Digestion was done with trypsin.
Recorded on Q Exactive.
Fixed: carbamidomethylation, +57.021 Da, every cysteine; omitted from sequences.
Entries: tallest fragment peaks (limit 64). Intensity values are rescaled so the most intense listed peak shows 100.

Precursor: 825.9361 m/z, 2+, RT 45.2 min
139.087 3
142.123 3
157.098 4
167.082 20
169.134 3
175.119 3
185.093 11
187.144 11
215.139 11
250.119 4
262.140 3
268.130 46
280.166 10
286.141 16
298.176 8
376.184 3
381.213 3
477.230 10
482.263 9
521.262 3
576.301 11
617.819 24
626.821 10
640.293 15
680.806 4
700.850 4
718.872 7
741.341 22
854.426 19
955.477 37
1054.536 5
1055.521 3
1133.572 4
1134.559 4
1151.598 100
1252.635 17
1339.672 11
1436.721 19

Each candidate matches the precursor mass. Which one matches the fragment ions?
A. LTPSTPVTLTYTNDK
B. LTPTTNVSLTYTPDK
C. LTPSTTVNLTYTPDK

The answer is LTPSTPVTLTYTNDK, option A. Matches (b and y ions) = 16 for A, 5 for B and 9 for C.

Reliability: very strong, 99%
Assignments:
  157.098 internal PS-CO
  167.082 internal PS-H2O
  185.093 internal PS
  187.144 a2
  215.139 b2
  262.140 y2
  268.130 internal TPS-H2O
  280.166 internal TPV-H2O
  286.141 internal TPS
  298.176 internal TPV
  376.184 y3
  381.213 b4-H2O
  477.230 y4
  482.263 b5-H2O
  576.301 y10++
  617.819 y11-H2O++
  626.821 y11++
  640.293 y5
  718.872 y13++
  741.341 y6
  854.426 y7
  955.477 y8
  1054.536 y9
  1133.572 y10-H2O
  1134.559 y10-NH3
  1151.598 y10
  1252.635 y11
  1339.672 y12
  1436.721 y13